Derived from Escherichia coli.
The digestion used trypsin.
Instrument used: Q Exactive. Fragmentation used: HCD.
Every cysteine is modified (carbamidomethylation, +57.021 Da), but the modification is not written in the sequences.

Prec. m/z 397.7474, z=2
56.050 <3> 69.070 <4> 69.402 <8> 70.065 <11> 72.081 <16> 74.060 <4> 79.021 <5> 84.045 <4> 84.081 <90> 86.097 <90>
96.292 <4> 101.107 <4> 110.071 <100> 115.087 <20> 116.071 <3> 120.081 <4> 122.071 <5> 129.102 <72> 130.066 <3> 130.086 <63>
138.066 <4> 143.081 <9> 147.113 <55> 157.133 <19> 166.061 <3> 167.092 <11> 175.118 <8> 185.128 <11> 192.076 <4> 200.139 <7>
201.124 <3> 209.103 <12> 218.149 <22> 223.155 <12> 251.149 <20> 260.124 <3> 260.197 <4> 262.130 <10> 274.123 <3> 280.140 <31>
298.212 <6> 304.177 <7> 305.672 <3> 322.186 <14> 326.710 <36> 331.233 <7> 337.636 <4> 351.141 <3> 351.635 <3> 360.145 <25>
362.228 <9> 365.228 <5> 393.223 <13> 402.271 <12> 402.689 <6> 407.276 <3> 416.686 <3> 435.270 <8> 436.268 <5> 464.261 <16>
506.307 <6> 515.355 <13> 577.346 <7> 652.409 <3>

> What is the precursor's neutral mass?
By the relation M = (m/z − 1.00728) × 2, M is 793.480 Da.

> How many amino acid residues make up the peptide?
8 residues.

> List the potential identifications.
LAAHAAIK
Confidence: 90%
Alternatives: LAHAAAIK (5%)
Two adjacent residues could be the other way round.

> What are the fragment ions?
84.081 -> immonium K-NH3, 86.097 -> immonium L/I, 101.107 -> immonium K, 110.071 -> immonium H, 129.102 -> y1-H2O, 130.086 -> y1-NH3, 147.113 -> y1, 157.133 -> a2, 185.128 -> b2, 260.197 -> y2, 280.140 -> int(AAH), 331.233 -> y3, 365.228 -> a4, 393.223 -> b4, 402.271 -> y4, 436.268 -> a5, 464.261 -> b5

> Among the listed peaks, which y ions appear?
y1, y2, y3 and y4.